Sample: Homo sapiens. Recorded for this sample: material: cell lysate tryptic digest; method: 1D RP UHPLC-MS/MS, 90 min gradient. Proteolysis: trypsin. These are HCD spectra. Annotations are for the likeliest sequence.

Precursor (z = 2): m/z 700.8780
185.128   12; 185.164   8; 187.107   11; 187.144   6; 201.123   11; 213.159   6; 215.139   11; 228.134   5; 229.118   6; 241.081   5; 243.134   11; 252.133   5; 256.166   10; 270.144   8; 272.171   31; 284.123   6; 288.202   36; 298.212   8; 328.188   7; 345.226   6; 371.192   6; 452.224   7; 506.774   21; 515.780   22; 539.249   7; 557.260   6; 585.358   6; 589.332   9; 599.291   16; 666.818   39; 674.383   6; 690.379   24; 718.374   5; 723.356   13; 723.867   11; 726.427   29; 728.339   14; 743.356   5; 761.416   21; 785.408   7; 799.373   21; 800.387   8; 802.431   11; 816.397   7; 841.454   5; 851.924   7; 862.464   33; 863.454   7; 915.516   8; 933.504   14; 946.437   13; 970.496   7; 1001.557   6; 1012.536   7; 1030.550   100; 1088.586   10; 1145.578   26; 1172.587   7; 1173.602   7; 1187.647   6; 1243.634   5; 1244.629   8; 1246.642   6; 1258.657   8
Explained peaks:
1030.550: y10
288.202: y2
862.464: y8
1145.578: y11
690.379: y6
515.780: y10 2+
761.416: y7
506.774: y10-H2O 2+
933.504: y9
187.107: int(SV)
201.123: int(ID-CO)
256.166: b2
589.332: y5
1258.657: y12
270.144: int(PAT)
328.188: int(VDL)
1012.536: y10-H2O
229.118: int(ID)
371.192: b3
284.123: int(DPA)
252.133: int(PAT-H2O)
Peptide: [Carbamyl]-VIDPATATSVDLR - 99%
Chemical formula: C59H101N17O22; Protein match: T-complex protein 1 subunit delta (CCT4, P50991); Organism: Homo sapiens; Order not shown by the fragments: S9-D11, L12-R13